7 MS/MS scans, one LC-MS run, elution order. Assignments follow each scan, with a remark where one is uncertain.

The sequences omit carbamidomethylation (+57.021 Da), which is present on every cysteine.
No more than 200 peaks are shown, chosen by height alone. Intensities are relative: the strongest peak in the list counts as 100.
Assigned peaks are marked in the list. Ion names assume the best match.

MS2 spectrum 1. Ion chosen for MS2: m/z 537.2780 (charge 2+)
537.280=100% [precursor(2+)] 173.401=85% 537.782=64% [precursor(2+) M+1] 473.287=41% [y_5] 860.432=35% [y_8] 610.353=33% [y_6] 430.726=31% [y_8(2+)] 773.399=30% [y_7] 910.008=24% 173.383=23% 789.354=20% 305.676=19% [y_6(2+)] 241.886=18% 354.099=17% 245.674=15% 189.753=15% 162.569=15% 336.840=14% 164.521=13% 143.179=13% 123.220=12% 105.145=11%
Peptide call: GGVSYHAVAGR
Confidence: 0.90
PTMs: none | Elemental formula: C46H72N16O14 | Residues whose order the peaks leave open: G1-V3, A7-R11

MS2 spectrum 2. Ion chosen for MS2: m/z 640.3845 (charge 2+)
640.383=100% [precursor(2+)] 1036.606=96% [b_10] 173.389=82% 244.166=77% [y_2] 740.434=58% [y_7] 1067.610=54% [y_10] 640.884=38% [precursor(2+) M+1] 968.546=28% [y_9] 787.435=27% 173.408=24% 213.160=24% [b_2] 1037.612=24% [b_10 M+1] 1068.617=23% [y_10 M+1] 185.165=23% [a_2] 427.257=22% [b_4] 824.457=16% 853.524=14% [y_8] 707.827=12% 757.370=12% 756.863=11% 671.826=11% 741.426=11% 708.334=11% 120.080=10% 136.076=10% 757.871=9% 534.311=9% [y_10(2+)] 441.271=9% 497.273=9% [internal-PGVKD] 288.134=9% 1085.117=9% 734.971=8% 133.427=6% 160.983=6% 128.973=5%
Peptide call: IVVDLPGVKDPK
Confidence: 0.90
PTMs: none | Elemental formula: C59H102N14O17 | Residues whose order the peaks leave open: I1-V2, P6-D10, P11-K12

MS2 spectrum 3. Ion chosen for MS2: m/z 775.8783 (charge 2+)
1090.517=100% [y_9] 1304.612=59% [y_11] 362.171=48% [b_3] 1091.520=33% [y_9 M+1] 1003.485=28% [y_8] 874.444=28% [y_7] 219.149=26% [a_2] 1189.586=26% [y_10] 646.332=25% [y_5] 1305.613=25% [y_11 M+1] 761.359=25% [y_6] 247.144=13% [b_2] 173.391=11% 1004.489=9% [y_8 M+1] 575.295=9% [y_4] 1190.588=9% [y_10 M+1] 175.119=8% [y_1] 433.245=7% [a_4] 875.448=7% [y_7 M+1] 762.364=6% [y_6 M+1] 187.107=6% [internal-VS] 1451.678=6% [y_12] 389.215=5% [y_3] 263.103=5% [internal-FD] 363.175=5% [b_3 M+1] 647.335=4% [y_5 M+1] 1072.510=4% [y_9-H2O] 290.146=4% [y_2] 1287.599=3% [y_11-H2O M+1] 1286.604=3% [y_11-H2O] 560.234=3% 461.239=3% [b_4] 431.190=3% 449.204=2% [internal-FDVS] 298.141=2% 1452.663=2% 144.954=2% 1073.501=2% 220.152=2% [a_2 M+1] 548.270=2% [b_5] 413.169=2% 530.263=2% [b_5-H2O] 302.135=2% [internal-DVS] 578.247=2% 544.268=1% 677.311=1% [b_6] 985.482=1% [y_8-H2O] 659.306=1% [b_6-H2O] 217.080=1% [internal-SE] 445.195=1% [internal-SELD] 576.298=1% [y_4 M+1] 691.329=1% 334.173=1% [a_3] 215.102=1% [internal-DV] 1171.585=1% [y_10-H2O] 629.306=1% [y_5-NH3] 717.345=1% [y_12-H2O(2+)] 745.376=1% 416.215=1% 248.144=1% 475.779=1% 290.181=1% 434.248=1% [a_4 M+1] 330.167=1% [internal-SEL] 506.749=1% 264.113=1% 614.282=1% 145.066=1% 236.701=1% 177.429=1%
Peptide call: VFDVSELDAWVDR
Confidence: 0.99
PTMs: none | Elemental formula: C70H103N17O23 | Residues whose order the peaks leave open: none

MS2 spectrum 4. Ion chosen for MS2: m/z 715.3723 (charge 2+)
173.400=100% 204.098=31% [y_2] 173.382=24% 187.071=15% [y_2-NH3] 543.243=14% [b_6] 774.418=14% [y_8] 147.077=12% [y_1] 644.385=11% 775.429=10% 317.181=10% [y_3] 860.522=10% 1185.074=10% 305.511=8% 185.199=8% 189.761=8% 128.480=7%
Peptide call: AEAAAEIMGVGLLGQ
Confidence: 0.90
PTMs: none | Elemental formula: C61H104N16O21S | Residues whose order the peaks leave open: A1-E6, M8-L12

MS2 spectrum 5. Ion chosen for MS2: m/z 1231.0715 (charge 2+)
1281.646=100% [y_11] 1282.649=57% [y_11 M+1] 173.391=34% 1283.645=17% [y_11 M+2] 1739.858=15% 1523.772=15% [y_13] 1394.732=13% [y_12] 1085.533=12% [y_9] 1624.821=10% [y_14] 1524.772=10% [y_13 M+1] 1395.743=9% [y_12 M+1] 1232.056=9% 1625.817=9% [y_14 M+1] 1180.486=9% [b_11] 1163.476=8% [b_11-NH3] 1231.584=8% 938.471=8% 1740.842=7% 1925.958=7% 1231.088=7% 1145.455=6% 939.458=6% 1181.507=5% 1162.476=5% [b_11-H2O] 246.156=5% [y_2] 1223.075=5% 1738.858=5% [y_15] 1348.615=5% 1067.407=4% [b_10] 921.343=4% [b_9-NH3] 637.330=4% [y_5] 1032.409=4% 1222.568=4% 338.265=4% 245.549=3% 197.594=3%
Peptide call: SMGN(+0.98)FGQNTEIPVFTEALYDAR
Confidence: 0.30
Lower-ranked matches: SMGNFGQ(+0.98)NTEIPVFTEALYDAR, 0.30; SMGNFGQN(+0.98)TEIPVFTEALYDAR, 0.25; anything else, 0.15
These differ only in where the modification sits.

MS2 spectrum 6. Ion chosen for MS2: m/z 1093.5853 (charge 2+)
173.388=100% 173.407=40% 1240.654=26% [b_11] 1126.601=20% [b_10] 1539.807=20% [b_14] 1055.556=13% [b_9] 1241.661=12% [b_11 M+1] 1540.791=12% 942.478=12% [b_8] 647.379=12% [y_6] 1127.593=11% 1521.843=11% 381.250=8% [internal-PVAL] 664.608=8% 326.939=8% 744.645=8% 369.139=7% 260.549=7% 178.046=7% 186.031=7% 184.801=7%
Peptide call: AHGLTWLYLANPTTPVALTF
Confidence: 0.90
PTMs: none | Elemental formula: C105H156N24O27 | Residues whose order the peaks leave open: A1-Y8, P12-T14, P15-F20

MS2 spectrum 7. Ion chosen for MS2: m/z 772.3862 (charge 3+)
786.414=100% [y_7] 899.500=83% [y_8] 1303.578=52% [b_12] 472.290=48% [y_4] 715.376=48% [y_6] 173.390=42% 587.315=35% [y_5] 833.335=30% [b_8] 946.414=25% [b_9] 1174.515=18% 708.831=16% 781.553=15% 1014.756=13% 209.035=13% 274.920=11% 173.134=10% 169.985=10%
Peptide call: MADQ(+0.98)ISDAILDEILAQDPISR
Confidence: 0.80
Lower-ranked matches: anything else, 0.20

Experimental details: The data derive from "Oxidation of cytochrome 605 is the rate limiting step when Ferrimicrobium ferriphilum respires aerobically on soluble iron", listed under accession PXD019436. Biological source: Ferrimicrobium acidiphilum DSM 19497. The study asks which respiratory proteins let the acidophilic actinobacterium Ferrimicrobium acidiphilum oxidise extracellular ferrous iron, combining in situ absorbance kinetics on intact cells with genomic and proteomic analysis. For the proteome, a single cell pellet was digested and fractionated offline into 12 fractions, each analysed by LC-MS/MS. Cells lysed in 1% SDS with sonication, reduced with TCEP, alkylated with iodoacetamide, chloroform-methanol precipitated, trypsin digested, SepPak cleaned, basic reverse phase fractionated into 12 fractions; nano C18 LC on Orbitrap Fusion, DDA HCD. Experimental condition: run type: fraction series; strain: DSM 19497; material: cells; fraction: basic reverse phase fraction 10. Protein cleavage by trypsin. The instrument was Orbitrap Fusion, and the fragmentation method was HCD.